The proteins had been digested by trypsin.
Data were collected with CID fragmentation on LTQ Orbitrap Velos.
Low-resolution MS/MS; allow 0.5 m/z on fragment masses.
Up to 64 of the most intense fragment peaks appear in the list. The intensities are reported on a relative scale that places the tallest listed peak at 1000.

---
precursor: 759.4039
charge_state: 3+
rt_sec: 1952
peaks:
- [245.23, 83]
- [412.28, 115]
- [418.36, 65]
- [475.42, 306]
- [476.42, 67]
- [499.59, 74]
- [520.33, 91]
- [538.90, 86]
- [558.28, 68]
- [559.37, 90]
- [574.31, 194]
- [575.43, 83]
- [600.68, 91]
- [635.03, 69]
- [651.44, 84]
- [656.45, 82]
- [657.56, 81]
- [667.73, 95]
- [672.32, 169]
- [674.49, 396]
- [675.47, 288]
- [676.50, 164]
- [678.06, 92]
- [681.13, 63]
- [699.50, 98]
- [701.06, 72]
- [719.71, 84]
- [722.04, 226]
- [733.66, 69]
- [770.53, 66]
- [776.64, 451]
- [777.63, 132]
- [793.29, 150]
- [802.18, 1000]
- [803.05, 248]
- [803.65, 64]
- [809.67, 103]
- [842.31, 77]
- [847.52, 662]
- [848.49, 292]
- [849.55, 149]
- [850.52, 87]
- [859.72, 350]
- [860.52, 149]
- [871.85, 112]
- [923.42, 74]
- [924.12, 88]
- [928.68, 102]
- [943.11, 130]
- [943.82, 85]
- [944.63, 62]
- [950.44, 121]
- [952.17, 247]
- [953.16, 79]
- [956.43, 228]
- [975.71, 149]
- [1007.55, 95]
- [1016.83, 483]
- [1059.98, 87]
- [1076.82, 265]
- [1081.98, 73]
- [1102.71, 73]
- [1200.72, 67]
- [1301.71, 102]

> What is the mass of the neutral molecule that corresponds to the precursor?
2275.190 Da, the result of (m/z minus 1.00728) times 3.

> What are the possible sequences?
#1 LMEGKDPATTGVTKATTVGGVSR (99%)

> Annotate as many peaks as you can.
418.36 y4, 475.42 y5, 574.31 y6, 776.64 y8, 847.52 y9, 975.71 y10, 1076.82 y11, 538.90 y11^2+, 667.73 y14^2+, 802.18 y17^2+, 859.72 y18^2+, 952.17 y20^2+, 1016.83 y21^2+, 722.04 y22^3+, 245.23 b2, 559.37 b5, 674.49 b6, 842.31 b8, 1200.72 b12, 1301.71 b13, 651.44 b13^2+, 656.45 b6-H2O, 476.42 y5 iso1, 575.43 y6 iso1, 777.63 y8 iso1, 848.49 y9 iso1